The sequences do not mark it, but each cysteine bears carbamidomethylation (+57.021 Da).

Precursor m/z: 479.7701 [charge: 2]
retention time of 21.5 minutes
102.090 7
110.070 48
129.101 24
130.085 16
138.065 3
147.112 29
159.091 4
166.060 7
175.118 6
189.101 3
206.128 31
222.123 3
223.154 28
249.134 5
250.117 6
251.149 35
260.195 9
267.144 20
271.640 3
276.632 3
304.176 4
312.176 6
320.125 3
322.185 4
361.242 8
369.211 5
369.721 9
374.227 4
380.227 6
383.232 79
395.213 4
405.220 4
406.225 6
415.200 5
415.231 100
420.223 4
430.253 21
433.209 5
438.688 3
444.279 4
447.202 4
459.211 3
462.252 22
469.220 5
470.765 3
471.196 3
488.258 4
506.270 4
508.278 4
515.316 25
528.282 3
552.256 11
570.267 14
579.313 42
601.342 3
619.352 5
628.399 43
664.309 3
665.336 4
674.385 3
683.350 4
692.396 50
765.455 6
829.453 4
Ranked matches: not identified
Neutral mass: 957.526 Da

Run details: Derived from Flavobacterium johnsoniae UW101. Sample conditions: strain: UW101; material: soluble fraction; extract: SDS-PAGE gel bands, trypsin digest. Proteolytic enzyme: trypsin. MS/MS acquired on Orbitrap Fusion Lumos.